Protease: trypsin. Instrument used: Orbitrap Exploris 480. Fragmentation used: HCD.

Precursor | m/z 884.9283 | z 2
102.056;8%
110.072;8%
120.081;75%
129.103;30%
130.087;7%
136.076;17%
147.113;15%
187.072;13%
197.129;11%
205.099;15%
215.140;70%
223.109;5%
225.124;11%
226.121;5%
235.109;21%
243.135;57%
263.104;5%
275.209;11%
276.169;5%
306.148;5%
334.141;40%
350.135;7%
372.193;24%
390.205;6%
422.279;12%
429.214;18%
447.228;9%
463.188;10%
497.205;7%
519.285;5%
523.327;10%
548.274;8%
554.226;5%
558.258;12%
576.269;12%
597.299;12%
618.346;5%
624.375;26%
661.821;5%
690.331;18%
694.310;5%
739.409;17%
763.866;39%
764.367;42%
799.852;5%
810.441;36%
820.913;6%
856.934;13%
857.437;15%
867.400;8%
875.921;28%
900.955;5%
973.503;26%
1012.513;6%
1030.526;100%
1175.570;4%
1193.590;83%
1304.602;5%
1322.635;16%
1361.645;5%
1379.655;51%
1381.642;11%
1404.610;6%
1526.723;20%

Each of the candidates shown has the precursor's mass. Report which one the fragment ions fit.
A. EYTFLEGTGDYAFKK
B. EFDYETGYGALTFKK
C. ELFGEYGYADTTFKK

Selected: C, ELFGEYGYADTTFKK.

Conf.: 99%
Peaks accounted for:
- y1, 147.113
- y2, 275.209
- y3, 422.279
- y4, 523.327
- y5, 624.375
- y6, 739.409
- y7, 810.441
- y8, 973.503
- y9, 1030.526
- y10, 1193.590
- y10^2, 597.299
- y11, 1322.635
- y11^2, 661.821
- y12, 1379.655
- y12^2, 690.331
- y13, 1526.723
- y13^2, 763.866
- b2, 243.135
- b3, 390.205
- b4, 447.228
- b5, 576.269
- y1-18, 129.103
- y1-17, 130.087
- y9-18, 1012.513
- y10-18, 1175.570
- y12-18, 1361.645
- b2-18, 225.124
- b3-18, 372.193
- b4-18, 429.214
- b5-18, 558.258
- a1, 102.056
- a2, 215.140
- a5, 548.274
- precursor-18^2, 875.921
- int(GE), 187.072
- int(FG), 205.099
- int(YA), 235.109
- int(FGE), 334.141
- int(GEY), 350.135
- int(FGEY), 497.205
- imm. F, 120.081
- imm. Y, 136.076
- y13^2 iso1, 764.367